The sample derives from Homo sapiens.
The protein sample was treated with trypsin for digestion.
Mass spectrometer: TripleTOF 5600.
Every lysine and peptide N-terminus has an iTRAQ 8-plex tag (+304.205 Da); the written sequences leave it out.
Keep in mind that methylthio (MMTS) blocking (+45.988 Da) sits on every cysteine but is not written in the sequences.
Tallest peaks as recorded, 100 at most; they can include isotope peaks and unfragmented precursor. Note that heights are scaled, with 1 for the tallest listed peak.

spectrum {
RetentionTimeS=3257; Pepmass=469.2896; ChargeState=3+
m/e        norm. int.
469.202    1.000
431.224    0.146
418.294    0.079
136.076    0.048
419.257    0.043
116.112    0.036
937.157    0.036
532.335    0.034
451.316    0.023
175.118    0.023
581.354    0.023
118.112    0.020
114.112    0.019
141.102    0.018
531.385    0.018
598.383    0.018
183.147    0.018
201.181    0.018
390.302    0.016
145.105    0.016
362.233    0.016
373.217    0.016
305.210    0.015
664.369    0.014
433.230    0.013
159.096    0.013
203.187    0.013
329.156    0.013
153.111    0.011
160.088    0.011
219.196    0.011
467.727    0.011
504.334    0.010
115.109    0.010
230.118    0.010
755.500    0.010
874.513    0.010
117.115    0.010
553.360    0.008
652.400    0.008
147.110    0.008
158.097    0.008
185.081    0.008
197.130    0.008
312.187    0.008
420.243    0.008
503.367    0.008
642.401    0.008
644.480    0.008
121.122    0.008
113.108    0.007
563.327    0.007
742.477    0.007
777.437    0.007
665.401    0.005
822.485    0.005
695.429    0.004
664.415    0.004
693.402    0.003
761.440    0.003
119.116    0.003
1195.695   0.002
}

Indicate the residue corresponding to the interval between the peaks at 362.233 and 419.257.
The two peaks differ by 57.024; this matches glycine (G), residue mass 57.021.

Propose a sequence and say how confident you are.
GGLPITQLFR
Estimated confidence: very strong
Alternatives: none

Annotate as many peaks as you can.
175.118 is y1; 563.327 is y4; 664.369 is y5; 874.513 is y7; 362.233 is b1; 419.257 is b2; 532.335 is b3; 742.477 is b5; 504.334 is a3; 305.210 is intact tag; 113.108 is reporter ion; 114.112 is reporter ion; 115.109 is reporter ion; 116.112 is reporter ion; 117.115 is reporter ion; 118.112 is reporter ion; 119.116 is reporter ion; 121.122 is reporter ion

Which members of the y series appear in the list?
y1, y4, y5 and y7.

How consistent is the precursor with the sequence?
Calculated m/z: 469.2871; error: +5.2 ppm.